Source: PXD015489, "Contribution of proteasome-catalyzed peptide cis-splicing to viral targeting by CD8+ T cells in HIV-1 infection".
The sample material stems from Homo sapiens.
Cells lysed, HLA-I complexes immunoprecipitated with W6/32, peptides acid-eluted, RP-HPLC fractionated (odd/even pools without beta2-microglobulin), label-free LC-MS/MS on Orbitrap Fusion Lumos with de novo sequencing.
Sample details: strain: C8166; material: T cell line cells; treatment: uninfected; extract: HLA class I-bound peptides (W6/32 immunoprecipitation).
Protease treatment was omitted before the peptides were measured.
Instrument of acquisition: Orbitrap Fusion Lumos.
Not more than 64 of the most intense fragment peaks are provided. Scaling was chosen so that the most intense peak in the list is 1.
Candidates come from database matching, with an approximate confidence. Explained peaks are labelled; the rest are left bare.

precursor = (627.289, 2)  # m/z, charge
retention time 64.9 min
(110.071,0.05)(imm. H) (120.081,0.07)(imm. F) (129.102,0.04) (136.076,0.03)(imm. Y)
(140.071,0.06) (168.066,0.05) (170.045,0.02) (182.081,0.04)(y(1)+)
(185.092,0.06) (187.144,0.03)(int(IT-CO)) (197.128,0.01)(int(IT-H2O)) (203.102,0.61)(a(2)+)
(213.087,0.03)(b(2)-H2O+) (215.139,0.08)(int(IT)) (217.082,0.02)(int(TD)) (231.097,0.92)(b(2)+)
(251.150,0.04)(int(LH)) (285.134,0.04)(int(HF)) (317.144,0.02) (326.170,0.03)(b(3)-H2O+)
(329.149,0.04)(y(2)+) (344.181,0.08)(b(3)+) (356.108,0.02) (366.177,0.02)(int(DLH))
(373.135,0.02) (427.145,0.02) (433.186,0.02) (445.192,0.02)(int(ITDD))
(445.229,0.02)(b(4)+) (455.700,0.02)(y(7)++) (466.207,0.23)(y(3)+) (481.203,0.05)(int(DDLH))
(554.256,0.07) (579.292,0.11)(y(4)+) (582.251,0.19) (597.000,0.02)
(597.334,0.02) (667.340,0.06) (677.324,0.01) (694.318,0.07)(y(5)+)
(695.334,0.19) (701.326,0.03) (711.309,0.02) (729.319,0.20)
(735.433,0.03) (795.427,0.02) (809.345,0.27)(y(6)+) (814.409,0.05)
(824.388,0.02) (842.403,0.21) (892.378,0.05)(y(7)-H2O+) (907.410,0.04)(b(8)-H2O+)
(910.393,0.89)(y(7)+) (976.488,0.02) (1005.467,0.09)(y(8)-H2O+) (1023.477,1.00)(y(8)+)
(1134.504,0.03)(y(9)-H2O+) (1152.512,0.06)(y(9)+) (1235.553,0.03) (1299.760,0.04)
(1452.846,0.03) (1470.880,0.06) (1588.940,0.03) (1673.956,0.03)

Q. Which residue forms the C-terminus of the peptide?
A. Tyrosine, i.e. Y.

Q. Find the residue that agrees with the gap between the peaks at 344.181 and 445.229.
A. The separation is 101.048, consistent with threonine (T) at residue mass 101.048.

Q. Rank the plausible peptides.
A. TEITDDLHFY
Conf.: almost certain

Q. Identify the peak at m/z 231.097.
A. m/z 231.097 represents b(2)+, namely the first 2 residues (TE), charge 1+.